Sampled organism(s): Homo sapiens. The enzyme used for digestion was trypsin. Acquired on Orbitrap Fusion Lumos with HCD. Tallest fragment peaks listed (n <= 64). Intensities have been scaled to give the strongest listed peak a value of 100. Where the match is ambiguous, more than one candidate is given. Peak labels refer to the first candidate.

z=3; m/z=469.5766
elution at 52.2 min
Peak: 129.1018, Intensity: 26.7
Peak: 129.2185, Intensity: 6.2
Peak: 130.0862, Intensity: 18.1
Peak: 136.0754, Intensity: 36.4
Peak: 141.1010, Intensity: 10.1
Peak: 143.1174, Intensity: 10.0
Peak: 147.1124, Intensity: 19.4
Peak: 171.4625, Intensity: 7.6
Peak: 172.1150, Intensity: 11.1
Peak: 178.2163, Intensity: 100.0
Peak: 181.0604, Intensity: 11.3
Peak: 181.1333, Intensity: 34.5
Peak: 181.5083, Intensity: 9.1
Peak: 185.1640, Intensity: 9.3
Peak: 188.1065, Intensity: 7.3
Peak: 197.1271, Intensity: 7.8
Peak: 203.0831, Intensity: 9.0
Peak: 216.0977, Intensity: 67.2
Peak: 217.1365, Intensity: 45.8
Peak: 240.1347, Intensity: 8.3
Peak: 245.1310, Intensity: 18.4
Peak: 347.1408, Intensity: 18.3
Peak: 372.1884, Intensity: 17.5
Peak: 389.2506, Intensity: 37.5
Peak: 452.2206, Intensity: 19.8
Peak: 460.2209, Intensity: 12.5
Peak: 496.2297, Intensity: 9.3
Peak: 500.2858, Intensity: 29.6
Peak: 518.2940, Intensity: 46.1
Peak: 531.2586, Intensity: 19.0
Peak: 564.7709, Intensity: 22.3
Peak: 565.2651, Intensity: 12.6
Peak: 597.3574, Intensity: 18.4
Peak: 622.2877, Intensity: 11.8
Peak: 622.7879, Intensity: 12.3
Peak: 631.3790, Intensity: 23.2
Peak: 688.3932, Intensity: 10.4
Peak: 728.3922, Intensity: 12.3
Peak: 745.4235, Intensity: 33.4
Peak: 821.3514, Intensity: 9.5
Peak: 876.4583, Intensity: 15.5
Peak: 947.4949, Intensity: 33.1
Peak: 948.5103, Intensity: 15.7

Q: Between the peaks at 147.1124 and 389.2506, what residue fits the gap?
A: Peak-to-peak difference 242.1382; matches lysine (K) with a diglycine remnant of ubiquitin, residue mass 242.1379.

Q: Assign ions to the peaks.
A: 147.1124 -> y(1) +K, 389.2506 -> y(2) +K[+114.0429], 518.2940 -> y(3) +E, 631.3790 -> y(4) +I, 745.4235 -> y(5) +N, 876.4583 -> y(6) +M, 947.4949 -> y(7) +A, 216.0977 -> b(2) +SQ, 347.1408 -> b(3) +M, 460.2209 -> b(4) +L, 531.2586 -> b(5) +A, 129.1018 -> y(1)-H2O, 130.0862 -> y(1)-NH3, 500.2858 -> y(3)-H2O, 728.3922 -> y(5)-NH3, 622.2877 -> b(10)-NH3++, 188.1065 -> a(2), 203.0831 -> AM internal, 217.1365 -> ML-CO internal, 245.1310 -> ML internal, 372.1884 -> EK[+114.0429] internal, 622.7879 -> b(10)-NH3++ 13C

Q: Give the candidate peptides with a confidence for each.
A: SQMLAMNIEK[+114.0429]K
Estimated probability: 99%
Alternatives: n/a

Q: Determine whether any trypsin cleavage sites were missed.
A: No missed sites.

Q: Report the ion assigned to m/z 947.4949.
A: The peak at m/z 947.4949 is y(7): the last 7 residues (AMNIEKK), charge 1+.

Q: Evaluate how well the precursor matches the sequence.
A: The calculated value is m/z 469.5759, and the resulting error is +1.6 ppm.